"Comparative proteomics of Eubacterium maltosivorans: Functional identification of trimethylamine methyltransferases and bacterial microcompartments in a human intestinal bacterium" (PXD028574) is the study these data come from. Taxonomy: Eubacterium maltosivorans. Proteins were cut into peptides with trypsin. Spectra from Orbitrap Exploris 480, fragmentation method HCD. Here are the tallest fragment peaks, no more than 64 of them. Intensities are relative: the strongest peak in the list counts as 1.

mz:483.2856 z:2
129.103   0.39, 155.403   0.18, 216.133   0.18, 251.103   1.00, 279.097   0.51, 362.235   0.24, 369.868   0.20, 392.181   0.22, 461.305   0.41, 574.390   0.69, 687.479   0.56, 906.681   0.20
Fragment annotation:
| m/z | ion |
|---|---|
| 129.10 | y1-H2O |
| 216.13 | internal SK |
| 251.10 | a2 |
| 279.10 | b2 |
| 362.24 | y3 |
| 392.18 | b3 |
| 461.31 | y4 |
| 574.39 | y5 |
| 687.48 | y6 |
Sequence: DYLIVSKK
Assignment confidence: very strong, 99%
Runners-up: -
Theoretical neutral mass: 964.5593 Da; Precursor error: -2.8 ppm; Intensity explained: 88%; Cleavages seen: 4 of 7; Organism: Eubacterium maltosivorans; Precursor neutral mass: 964.557 Da; Residues whose order the peaks leave open: D1-Y2, S6-K8